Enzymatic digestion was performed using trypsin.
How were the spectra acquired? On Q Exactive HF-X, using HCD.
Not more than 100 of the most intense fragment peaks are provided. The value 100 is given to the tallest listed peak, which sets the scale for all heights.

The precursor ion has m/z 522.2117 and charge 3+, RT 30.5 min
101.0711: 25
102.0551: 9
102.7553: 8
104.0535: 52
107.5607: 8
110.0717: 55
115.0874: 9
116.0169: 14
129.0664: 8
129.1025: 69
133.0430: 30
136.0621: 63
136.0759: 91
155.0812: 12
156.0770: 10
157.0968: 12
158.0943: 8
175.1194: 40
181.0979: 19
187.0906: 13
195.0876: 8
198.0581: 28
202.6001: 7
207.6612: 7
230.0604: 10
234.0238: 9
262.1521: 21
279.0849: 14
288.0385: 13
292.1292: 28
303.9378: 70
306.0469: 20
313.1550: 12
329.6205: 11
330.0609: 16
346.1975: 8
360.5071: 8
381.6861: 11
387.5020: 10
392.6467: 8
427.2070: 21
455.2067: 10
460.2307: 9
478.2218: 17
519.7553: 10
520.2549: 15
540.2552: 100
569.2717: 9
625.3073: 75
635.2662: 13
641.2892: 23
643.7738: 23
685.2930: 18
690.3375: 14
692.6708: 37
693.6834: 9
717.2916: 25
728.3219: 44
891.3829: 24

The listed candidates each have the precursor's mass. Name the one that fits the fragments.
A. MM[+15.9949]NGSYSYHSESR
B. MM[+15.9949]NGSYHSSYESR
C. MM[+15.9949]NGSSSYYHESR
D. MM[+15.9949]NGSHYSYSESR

D. Series b and y, matched ions: 6 for A, 7 for B, 5 for C and 9 for D.

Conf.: fairly high
Other candidates: M[+15.9949]MNGSHYSYSESR, very low
Peak labels for the leading candidate: {"175.1194": "y1", "262.1521": "y2", "478.2218": "y4", "641.2892": "y5", "728.3219": "y6", "891.3829": "y7", "643.7738": "y11^2+", "717.2916": "y12^2+", "279.0849": "b2", "158.0943": "y1-NH3", "635.2662": "y11-NH3^2+", "685.2930": "y12-CH4SO^2+", "102.0551": "Imm-E", "104.0535": "Imm-M", "110.0717": "Imm-H", "136.0759": "Imm-Y"}